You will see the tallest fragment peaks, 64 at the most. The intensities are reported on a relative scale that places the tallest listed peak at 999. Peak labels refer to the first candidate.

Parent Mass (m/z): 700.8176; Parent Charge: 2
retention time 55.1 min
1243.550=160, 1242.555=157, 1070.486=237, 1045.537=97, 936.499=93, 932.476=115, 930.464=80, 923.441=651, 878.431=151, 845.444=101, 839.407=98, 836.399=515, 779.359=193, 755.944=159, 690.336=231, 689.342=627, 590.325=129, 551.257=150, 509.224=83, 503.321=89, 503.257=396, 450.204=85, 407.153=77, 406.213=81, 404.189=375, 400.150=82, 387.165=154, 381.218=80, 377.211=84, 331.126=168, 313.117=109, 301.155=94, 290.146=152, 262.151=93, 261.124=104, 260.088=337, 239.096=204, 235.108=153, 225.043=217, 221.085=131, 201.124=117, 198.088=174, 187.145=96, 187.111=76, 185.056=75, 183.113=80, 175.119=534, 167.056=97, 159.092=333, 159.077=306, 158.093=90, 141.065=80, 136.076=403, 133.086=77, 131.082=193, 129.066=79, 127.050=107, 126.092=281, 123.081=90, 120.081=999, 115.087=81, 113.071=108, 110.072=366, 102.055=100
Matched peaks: 175.119 [y1 +R]; 290.146 [y2 +D]; 404.189 [y3 +N]; 503.257 [y4 +V]; 689.342 [y5 +W]; 836.399 [y6 +F]; 923.441 [y7 +S]; 1242.555 [y10 +GDF]; 159.077 [b2 +AS]; 331.126 [b4 +GD]; 158.093 [y1-NH3]; 387.165 [y3-NH3]; 141.065 [b2-H2O]; 198.088 [b3-H2O]; 313.117 [b4-H2O]; 131.082 [a2]; 235.108 [FS internal]; 260.088 [SGD internal]; 120.081 [imm F]; 159.092 [imm W]; 1243.550 [y10 iso1]
Assignment: ASGDFSFWVNDR (confident, 99%)
Monoisotopic mass: 1399.6157 Da; Intensity explained: 54%; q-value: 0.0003; Protein match: Larval serum protein 2 (Lsp2, Q24388); Protein positions: 567-578; Measured neutral mass: 1399.621 Da; Stretches of unproven order: A1-S2, G3-D4

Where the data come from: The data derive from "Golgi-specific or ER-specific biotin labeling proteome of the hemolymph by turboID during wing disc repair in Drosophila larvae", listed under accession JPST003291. The sample is from Drosophila melanogaster. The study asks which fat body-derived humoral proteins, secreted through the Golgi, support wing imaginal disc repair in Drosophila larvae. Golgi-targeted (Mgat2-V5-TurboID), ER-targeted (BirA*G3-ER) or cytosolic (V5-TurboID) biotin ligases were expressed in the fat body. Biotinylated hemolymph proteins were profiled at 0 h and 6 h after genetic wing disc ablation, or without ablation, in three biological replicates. Conditions of this sample: material: larval hemolymph; genotype: fat body Mgat2-V5-TurboID (Golgi-targeted); treatment: wing disc ablation. Proteolysis was carried out with trypsin. Fragmentation by HCD; spectra measured on Q Exactive.